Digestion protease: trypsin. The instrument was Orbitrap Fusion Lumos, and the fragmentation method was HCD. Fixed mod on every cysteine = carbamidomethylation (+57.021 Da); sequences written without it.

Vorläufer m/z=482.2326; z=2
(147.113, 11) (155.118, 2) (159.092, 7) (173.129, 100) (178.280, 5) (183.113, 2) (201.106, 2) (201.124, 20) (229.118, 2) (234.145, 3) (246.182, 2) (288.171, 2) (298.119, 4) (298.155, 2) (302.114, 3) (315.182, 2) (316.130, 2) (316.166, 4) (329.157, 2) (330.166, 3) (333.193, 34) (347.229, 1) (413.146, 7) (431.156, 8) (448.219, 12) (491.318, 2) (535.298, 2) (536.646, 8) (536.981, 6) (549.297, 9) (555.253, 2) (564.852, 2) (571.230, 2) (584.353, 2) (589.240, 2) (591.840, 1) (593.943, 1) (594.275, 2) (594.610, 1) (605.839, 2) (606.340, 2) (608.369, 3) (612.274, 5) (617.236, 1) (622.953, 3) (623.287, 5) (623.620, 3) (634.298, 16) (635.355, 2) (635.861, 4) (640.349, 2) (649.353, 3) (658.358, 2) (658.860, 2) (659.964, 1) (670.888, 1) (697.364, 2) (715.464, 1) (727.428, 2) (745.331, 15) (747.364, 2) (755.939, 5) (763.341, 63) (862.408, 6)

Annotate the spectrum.
147.113 = y1 +K, 333.193 = y2 +W, 448.219 = y3 +D, 634.298 = y4 +W, 763.341 = y5 +E, 862.408 = y6 +V, 201.124 = b2 +TV, 330.166 = b3 +E, 315.182 = y2-H2O, 316.166 = y2-NH3, 745.331 = y5-H2O, 183.113 = b2-H2O, 173.129 = a2, 229.118 = int VE, 298.119 = int EW-H2O, 302.114 = int WD, 316.130 = int EW, 413.146 = int EWD-H2O, 431.156 = int EWD, 617.236 = int EWDW, 159.092 = imm(W)

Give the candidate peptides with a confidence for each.
TVEWDWK (confidence 99%)